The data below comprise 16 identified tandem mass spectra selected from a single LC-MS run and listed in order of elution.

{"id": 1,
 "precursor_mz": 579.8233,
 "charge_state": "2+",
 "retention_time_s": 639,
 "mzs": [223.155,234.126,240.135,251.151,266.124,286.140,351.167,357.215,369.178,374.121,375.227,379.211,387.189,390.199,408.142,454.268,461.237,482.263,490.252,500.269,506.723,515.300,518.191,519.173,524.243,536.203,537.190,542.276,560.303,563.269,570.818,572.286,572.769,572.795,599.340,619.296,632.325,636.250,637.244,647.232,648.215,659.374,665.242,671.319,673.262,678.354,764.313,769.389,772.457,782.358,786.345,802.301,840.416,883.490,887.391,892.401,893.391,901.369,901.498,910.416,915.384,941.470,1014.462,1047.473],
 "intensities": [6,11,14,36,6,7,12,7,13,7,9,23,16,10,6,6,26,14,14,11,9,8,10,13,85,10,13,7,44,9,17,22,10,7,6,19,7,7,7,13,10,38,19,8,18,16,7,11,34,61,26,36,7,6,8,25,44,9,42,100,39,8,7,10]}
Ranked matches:
1. EKELVVANEK (confidence 99%)
Peak identities: 390.199 y3 +NEK | 461.237 y4 +A | 560.303 y5 +V | 659.374 y6 +V | 772.457 y7 +L | 901.498 y8 +E | 515.300 y9++ +K | 387.189 b3 +EKE | 500.269 b4 +L | 599.340 b5 +V | 883.490 b8 +VAN | 240.135 b2-H2O | 369.178 b3-H2O | 482.263 b4-H2O | 570.818 precursor-H2O++
Likely also present: LHQYEDEVK [z=2] - 251.151 b2 | 375.227 y3 | 379.211 b3 | 490.252 y4 | 542.276 b4 | 619.296 y5 | 671.319 b5 | 782.358 y6 | 786.345 b6 | 910.416 y7 | 915.384 b7 | 1047.473 y8

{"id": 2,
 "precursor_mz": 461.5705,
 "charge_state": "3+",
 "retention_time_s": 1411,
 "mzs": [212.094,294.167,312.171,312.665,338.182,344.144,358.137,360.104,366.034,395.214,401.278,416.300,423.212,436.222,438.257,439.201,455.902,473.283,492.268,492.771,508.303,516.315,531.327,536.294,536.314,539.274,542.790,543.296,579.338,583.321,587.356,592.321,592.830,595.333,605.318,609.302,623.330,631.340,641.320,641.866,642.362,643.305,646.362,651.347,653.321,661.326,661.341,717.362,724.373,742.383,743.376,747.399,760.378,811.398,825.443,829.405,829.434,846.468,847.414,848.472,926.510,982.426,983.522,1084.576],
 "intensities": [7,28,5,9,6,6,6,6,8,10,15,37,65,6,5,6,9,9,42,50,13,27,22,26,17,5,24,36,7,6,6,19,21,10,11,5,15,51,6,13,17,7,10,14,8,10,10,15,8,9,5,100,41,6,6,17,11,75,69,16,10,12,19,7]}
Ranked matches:
1. RHELSEDDIIR (confidence 99%)
Peak identities: 516.315 y4 | 631.340 y5 +D | 760.378 y6 +E | 847.414 y7 +S | 294.167 b2 +RH | 423.212 b3 +E | 536.294 b4 +L | 623.330 b5 +S | 312.171 b5++ | 982.426 b8 +EDD | 742.383 y6-H2O | 829.405 y7-H2O | 605.318 b5-H2O | 395.214 a3 | 508.303 a4 | 595.333 a5 | 455.902 precursor-NH3+++ | 344.144 int DDI | 360.104 int EDD

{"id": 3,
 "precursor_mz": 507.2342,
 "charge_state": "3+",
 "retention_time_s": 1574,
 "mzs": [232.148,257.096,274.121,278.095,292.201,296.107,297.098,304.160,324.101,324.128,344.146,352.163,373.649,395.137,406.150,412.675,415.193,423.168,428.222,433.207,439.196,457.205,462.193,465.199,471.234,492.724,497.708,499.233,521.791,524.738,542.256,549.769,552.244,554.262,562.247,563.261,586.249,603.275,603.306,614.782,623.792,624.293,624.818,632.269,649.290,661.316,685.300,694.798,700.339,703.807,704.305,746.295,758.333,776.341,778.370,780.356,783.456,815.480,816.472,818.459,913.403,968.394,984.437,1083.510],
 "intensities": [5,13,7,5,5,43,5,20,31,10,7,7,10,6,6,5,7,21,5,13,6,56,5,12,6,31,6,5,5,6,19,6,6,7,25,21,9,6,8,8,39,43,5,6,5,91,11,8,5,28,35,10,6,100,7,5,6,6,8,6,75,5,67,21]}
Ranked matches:
1. LC[Carbamidomethyl]YVAHDVEEER (confidence 99%)
Peak identities: 304.160 y2 +ER | 433.207 y3 +E | 562.247 y4 +E | 661.316 y5 +V | 776.341 y6 +D | 913.403 y7 +H | 457.205 y7++ | 984.437 y8 +A | 492.724 y8++ | 1083.510 y9 +V | 542.256 y9++ | 623.792 y10++ +Y | 703.807 y11++ +C[Carbamidomethyl] | 274.121 b2 +LC[Carbamidomethyl] | 415.193 y3-H2O | 758.333 y6-H2O | 614.782 y10-H2O++ | 694.798 y11-H2O++ | 296.107 int C[Carbamidomethyl]Y-CO | 324.101 int C[Carbamidomethyl]Y | 324.128 int AHD | 344.146 int DVE | 352.163 int HDV | 423.168 int C[Carbamidomethyl]YV | 471.234 int YVAH | 624.293 y10++ iso1 | 704.305 y11++ iso1

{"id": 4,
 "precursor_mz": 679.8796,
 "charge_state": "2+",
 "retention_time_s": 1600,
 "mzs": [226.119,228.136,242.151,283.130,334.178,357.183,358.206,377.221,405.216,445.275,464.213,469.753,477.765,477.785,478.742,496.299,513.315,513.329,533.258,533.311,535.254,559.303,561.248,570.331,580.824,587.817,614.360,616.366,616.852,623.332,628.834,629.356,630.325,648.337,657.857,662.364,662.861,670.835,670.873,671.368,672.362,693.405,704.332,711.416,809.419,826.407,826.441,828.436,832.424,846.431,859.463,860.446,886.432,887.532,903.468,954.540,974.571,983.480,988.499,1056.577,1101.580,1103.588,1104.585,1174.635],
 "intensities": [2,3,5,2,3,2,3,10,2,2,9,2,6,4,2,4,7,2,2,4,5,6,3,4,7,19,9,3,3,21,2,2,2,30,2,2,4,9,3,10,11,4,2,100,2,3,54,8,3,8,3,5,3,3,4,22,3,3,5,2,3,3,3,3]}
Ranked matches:
1. LAGYKDPTPIQR (confidence 99%)
Peak identities: 513.315 y4 | 614.360 y5 +T | 711.416 y6 +P | 826.441 y7 +D | 954.540 y8 +K | 477.765 y8++ | 559.303 y9++ +Y | 1174.635 y10 +G | 587.817 y10++ | 623.332 y11++ +A | 242.151 b3 +LAG | 405.216 b4 +Y | 533.311 b5 +K | 648.337 b6 +D | 846.431 b8 +PT | 1056.577 b10 +PI | 693.405 y6-H2O | 809.419 y7-NH3 | 630.325 b6-H2O | 828.436 b8-H2O | 377.221 a4 | 670.873 precursor-H2O++ | 671.368 precursor-NH3++ | 464.213 int GYKD

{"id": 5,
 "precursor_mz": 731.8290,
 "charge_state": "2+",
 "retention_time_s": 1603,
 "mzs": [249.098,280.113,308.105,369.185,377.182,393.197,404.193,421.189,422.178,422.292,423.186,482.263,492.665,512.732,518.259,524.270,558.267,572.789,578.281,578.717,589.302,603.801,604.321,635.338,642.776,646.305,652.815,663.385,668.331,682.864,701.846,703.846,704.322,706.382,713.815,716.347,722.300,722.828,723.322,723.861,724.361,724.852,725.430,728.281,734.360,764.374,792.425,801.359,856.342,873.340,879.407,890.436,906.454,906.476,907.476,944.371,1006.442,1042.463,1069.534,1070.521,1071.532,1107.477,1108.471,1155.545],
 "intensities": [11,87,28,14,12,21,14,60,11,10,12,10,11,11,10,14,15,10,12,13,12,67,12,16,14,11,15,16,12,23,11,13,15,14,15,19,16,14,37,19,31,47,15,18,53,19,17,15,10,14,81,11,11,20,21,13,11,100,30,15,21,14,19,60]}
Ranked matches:
1. C[Carbamidomethyl]FLYDESDGTKK (confidence 90%)
Peak identities: 635.338 y6 | 764.374 y7 +E | 879.407 y8 +D | 1042.463 y9 +Y | 1155.545 y10 +L | 578.281 y10++ | 308.105 b2 +C[Carbamidomethyl]F | 421.189 b3 +L | 512.732 y9-H2O++ | 280.113 a2 | 393.197 a3 | 722.828 precursor-H2O++ | 723.322 precursor-NH3++

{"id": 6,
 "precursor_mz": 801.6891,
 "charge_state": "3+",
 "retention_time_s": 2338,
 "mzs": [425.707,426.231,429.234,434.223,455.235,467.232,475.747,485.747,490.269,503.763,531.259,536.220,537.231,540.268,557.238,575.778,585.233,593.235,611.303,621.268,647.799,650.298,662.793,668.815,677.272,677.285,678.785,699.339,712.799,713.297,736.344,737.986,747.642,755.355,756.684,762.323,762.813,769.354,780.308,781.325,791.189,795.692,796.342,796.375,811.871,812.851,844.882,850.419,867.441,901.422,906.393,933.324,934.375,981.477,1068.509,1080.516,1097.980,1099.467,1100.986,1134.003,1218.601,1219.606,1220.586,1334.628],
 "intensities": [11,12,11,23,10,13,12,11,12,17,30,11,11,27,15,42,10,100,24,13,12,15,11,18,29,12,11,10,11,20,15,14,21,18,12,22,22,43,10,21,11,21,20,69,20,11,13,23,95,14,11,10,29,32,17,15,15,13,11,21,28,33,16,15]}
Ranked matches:
1. HAC[Carbamidomethyl]AYC[Carbamidomethyl]GIHDPAAVVMC[Carbamidomethyl]NQTK (confidence 90%)
Peak identities: 490.269 y4 | 650.298 y5 +C[Carbamidomethyl] | 781.325 y6 +M | 1218.601 y11 | 1097.980 y19++ | 593.235 b10++ | 677.272 b12++ +PA | 712.799 b13++ +A | 762.323 b14++ +V | 811.871 b15++ +V | 585.233 b5-H2O | 795.692 precursor-H2O+++ | 1219.606 y11 iso1

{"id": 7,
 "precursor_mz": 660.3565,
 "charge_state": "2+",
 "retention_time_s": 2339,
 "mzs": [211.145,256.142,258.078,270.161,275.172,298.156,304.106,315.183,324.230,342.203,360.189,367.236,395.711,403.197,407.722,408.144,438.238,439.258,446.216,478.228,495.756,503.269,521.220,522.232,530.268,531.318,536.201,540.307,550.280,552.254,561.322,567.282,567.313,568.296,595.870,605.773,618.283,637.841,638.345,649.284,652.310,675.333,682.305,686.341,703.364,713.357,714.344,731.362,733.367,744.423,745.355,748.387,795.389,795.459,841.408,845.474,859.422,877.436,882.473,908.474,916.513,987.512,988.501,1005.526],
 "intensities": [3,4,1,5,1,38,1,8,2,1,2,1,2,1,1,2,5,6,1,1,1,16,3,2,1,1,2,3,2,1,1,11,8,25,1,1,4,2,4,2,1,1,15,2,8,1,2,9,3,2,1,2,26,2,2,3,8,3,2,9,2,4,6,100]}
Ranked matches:
1. WKPILDEYQK (confidence 99%)
Peak identities: 275.172 y2 +QK | 438.238 y3 +Y | 567.282 y4 +E | 682.305 y5 +D | 795.389 y6 +L | 908.474 y7 +I | 1005.526 y8 +P | 503.269 y8++ | 567.313 y9++ +K | 315.183 b2 +WK | 882.473 b7 | 987.512 y8-H2O | 988.501 y8-NH3 | 298.156 b2-NH3 | 211.145 int PI | 324.230 int PIL | 342.203 int ILD | 408.144 int DEY | 439.258 int PILD | 536.201 int DEYQ | 568.296 int PILDE | 731.362 int PILDEY

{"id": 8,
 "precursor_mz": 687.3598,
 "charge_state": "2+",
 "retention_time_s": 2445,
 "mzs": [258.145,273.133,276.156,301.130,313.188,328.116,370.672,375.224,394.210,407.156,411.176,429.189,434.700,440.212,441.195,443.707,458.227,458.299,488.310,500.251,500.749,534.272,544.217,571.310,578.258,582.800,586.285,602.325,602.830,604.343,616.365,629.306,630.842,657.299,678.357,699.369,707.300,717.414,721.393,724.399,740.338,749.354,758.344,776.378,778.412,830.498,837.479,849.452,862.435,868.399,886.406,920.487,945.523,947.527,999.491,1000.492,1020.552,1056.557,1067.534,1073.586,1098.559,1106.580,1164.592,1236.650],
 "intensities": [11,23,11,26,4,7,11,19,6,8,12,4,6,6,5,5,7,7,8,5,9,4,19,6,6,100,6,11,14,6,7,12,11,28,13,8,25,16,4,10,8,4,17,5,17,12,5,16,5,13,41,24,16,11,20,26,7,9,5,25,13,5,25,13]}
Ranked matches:
1. HYQDLTQLVEK (confidence 99%)
Peak identities: 276.156 y2 +EK | 375.224 y3 +V | 488.310 y4 +L | 616.365 y5 +Q | 717.414 y6 +T | 830.498 y7 +L | 945.523 y8 +D | 1073.586 y9 +Q | 1236.650 y10 +Y | 301.130 b2 +HY | 429.189 b3 +Q | 544.217 b4 +D | 657.299 b5 +L | 758.344 b6 +T | 886.406 b7 +Q | 443.707 b7++ | 999.491 b8 +L | 500.251 b8++ | 1098.559 b9 +V | 258.145 y2-H2O | 1056.557 y9-NH3 | 411.176 b3-H2O | 740.338 b6-H2O | 370.672 b6-H2O++ | 868.399 b7-H2O | 434.700 b7-H2O++ | 273.133 a2 | 629.306 a5 | 678.357 precursor-H2O++ | 407.156 int YQD | 458.227 int QDLT
Likely also present: IGPSVAAGC[Carbamidomethyl]TSIIK [z=2] - 721.393 y6 | 778.412 y7 | 849.452 y8 | 920.487 y9

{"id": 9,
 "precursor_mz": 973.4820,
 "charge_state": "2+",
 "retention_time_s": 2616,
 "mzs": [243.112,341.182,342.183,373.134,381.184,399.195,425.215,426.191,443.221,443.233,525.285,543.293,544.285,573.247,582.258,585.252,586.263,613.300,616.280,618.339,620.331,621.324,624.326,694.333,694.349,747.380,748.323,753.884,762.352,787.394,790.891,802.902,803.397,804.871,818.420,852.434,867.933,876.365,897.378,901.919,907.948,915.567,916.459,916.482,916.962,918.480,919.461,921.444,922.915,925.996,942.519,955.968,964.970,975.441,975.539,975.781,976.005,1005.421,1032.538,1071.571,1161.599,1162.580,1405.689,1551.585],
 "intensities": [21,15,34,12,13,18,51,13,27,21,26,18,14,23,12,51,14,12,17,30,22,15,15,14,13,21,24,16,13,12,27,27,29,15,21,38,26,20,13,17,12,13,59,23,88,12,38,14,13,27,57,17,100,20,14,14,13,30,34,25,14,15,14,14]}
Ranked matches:
1. NQVTVNEELTAEEWKR (confidence 99%)
Peak identities: 618.339 y4 | 747.380 y5 +E | 818.420 y6 +A | 919.461 y7 +T | 1032.538 y8 +L | 1161.599 y9 +E | 802.902 y13++ | 852.434 y14++ +V | 916.459 y15++ +Q | 243.112 b2 +NQ | 342.183 b3 +V | 443.221 b4 +T | 694.333 y11-NH3++ | 907.948 y15-NH3++ | 425.215 b4-H2O | 426.191 b4-NH3 | 897.378 b8-NH3 | 964.970 precursor-NH3++ | 373.134 int NEE | 803.397 y13++ iso1 | 916.962 y15++ iso1

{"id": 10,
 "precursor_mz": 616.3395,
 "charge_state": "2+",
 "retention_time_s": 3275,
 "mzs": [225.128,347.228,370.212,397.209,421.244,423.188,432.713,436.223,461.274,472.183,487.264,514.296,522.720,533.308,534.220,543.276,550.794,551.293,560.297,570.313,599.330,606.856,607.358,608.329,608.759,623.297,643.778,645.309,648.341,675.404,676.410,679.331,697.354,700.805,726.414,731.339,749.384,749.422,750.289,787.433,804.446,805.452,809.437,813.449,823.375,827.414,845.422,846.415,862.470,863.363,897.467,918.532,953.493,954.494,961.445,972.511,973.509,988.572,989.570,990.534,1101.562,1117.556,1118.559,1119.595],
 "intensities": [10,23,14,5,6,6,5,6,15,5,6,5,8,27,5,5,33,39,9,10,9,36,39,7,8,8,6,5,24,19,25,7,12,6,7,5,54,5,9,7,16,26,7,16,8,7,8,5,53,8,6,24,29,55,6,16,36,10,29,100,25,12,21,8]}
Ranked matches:
1. IQQLTDWSLK (confidence 99%)
Peak identities: 347.228 y3 +SLK | 533.308 y4 +W | 648.341 y5 +D | 749.384 y6 +T | 862.470 y7 +L | 990.534 y8 +Q | 370.212 b3 +IQQ | 972.511 y8-H2O | 973.509 y8-NH3 | 1101.562 y9-NH3 | 550.794 y9-H2O++ | 551.293 y9-NH3++ | 225.128 b2-NH3
Likely also present: QLALETINLSK [z=2] - 461.274 y4 | 675.404 y6 | 804.446 y7 | 988.572 y9

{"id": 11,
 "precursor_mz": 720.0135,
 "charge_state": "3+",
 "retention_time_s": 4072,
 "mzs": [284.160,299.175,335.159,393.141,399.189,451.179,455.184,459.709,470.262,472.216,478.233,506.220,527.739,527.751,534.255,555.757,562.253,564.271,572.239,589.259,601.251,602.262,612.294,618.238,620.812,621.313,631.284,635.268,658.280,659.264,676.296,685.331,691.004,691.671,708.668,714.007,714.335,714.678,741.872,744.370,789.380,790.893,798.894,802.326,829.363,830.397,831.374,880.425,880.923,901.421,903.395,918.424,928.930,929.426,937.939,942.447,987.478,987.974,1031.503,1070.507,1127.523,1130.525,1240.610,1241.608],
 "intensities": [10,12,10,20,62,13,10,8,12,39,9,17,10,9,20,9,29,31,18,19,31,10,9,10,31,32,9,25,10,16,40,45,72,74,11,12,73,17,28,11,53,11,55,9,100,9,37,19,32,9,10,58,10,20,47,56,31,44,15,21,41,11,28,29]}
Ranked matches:
1. SPVDYNIELGQLDLEHC[Carbamidomethyl]R (confidence 95%)
Peak identities: 601.251 y4 | 714.335 y5 +L | 829.363 y6 +D | 942.447 y7 +L | 1070.507 y8 +Q | 1127.523 y9 +G | 564.271 y9++ | 1240.610 y10 +L | 620.812 y10++ | 685.331 y11++ +E | 741.872 y12++ +I | 798.894 y13++ +N | 880.425 y14++ +Y | 937.939 y15++ +D | 987.478 y16++ +V | 691.004 y17+++ +P | 284.160 b3 +SPV | 399.189 b4 +D | 562.253 b5 +Y | 676.296 b6 +N | 789.380 b7 +I | 918.424 b8 +E | 1031.503 b9 +L | 455.184 y3-NH3 | 555.757 y9-NH3++ | 612.294 y10-NH3++ | 928.930 y15-H2O++ | 929.426 y15-NH3++ | 658.280 b6-H2O | 659.264 b6-NH3 | 534.255 a5 | 714.007 precursor-H2O+++ | 393.141 int DYN | 470.262 int NIEL | 589.259 int PVDYN | 621.313 y10++ iso1 | 880.923 y14++ iso1 | 987.974 y16++ iso1 | 1241.608 y10 iso1

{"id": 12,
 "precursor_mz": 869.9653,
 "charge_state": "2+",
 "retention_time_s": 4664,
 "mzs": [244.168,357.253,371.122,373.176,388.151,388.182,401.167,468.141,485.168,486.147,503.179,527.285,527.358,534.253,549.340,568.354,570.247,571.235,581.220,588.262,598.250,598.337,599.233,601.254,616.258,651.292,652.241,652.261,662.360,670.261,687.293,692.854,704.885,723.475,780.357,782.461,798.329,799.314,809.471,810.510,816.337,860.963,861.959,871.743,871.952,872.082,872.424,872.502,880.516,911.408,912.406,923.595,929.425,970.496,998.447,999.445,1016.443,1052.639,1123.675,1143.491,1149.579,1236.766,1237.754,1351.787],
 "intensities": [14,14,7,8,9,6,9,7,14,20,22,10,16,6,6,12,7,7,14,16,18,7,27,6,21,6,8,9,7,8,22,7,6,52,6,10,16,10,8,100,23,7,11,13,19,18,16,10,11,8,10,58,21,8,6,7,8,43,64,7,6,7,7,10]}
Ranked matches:
1. TNGEDIAEVSPVGLLPK (confidence 90%)
Peak identities: 244.168 y2 +PK | 357.253 y3 +L | 527.358 y5 +GL | 723.475 y7 +PV | 810.510 y8 +S | 929.425 b9 | 1016.443 b10 +S | 911.408 b9-H2O | 912.406 b9-NH3 | 998.447 b10-H2O | 999.445 b10-NH3 | 860.963 precursor-H2O++

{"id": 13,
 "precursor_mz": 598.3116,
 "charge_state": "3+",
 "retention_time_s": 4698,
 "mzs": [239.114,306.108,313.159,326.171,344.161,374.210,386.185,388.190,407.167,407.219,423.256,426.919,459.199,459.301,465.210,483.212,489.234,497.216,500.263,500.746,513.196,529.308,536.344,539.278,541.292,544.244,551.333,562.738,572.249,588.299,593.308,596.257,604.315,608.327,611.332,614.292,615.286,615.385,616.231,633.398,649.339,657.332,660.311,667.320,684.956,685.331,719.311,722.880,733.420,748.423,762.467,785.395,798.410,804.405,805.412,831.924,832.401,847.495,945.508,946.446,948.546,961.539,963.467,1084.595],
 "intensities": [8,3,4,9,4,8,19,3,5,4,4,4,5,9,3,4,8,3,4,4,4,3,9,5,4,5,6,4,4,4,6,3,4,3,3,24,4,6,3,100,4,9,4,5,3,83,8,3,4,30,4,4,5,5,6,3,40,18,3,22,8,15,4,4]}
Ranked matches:
1. THFIDAFNVDPLYLK (confidence 99%)
Peak identities: 423.256 y3 +YLK | 536.344 y4 +L | 633.398 y5 +P | 748.423 y6 +D | 847.495 y7 +V | 961.539 y8 +N | 239.114 b2 +TH | 386.185 b3 +F | 614.292 b5 +ID | 685.331 b6 +A | 832.401 b7 +F | 946.446 b8 +N | 667.320 b6-H2O | 465.210 b8-NH3++ | 657.332 a6 | 804.405 a7 | 326.171 int DPL | 374.210 int PLY | 489.234 int DPLY

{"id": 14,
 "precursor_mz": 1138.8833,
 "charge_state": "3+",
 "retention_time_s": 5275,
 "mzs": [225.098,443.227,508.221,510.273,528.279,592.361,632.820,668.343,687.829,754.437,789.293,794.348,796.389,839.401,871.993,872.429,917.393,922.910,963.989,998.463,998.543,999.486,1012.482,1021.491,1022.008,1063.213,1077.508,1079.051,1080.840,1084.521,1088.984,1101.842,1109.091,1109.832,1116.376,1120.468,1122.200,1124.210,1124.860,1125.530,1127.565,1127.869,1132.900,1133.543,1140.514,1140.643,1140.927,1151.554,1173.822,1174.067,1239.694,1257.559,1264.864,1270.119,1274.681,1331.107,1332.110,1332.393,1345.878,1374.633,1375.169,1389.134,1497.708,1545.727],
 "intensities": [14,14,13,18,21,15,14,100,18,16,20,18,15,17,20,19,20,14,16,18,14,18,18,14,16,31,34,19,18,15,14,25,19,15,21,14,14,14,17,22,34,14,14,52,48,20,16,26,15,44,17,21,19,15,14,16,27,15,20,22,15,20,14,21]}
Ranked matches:
1. AIQTNLLFSHLDDNEKSDIFDAMQPFNYK (confidence 90%)
Peak identities: 668.343 y5 | 796.389 y6 +Q | 998.463 y8 +AM | 1088.984 y18++ | 1257.559 y21++ +SHL | 1331.107 y22++ +F | 1077.508 y27+++ | 528.279 b5 | 754.437 b7 +LL | 963.989 b17++ | 1021.491 b18++ +D | 1151.554 b20++ +IF | 510.273 b5-H2O | 1012.482 b18-H2O++ | 1132.900 precursor-H2O+++

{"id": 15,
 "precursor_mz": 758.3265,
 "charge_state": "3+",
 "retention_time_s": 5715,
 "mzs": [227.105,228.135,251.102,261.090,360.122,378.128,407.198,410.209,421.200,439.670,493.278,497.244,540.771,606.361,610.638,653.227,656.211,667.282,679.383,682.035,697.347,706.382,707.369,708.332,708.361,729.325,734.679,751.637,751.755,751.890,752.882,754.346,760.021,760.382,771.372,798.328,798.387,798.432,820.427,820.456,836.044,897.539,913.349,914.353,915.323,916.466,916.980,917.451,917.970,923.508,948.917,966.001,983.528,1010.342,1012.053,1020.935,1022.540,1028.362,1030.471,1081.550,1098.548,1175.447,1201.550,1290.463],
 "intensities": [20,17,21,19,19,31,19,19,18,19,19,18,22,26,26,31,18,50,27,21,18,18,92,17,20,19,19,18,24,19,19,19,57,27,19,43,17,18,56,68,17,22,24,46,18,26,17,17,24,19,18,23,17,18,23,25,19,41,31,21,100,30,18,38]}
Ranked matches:
1. DVLEHIIYDFDDMEMMEK (confidence 90%)
Peak identities: 407.198 y3 +MEK | 667.282 y5 +EM | 798.328 y6 +M | 913.349 y7 +D | 1028.362 y8 +D | 1175.447 y9 +F | 1290.463 y10 +D | 707.369 b6 | 820.456 b7 +I | 983.528 b8 +Y | 1098.548 b9 +D | 1020.935 y16-H2O++ | 540.771 b9-H2O++ | 729.325 b12-H2O++ | 679.383 a6 | 378.128 int DFD | 493.278 int LEHI

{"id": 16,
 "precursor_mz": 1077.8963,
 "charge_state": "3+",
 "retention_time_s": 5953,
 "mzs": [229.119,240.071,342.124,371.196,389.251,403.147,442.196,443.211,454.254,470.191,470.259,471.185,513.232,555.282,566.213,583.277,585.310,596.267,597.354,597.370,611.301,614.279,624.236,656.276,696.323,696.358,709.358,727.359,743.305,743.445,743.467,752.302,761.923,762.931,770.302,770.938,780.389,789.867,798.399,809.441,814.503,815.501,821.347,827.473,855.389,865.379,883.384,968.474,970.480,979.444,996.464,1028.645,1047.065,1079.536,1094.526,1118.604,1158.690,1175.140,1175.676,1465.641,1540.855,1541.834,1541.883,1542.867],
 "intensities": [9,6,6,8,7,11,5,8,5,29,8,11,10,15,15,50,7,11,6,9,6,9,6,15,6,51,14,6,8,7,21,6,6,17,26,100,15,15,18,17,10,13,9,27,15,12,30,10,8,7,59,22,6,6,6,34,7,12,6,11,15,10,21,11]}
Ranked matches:
1. DTGEYGFLLPEDQIIPTGQETLAGELALLK (confidence 90%)
Peak identities: 743.467 y7 | 814.503 y8 +A | 1028.645 y10 +TL | 1540.855 y15 | 770.938 y15++ | 827.473 y16++ +I | 1118.604 y21++ | 1175.140 y22++ +L | 403.147 b4 | 566.213 b5 +Y | 770.302 b7 +GF | 883.384 b8 +L | 996.464 b9 +L | 1465.641 b13 | 761.923 y15-H2O++ | 752.302 b7-H2O | 865.379 b8-H2O | 855.389 a8 | 968.474 a9 | 371.196 int LAGE | 470.191 int PEDQ | 470.259 int DQII | 513.232 int PTGQE | 583.277 int PEDQI | 614.279 int PTGQET | 696.358 int PEDQII

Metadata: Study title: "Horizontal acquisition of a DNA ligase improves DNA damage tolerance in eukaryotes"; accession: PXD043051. Species of origin: Adineta vaga. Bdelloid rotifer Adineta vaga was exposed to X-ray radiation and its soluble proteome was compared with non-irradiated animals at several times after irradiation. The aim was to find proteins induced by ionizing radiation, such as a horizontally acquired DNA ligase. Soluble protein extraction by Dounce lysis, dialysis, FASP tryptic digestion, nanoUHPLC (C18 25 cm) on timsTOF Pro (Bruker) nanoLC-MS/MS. Experimental condition: material: whole animal soluble protein extract. The enzyme used for digestion was trypsin. The data come from timsTOF Pro.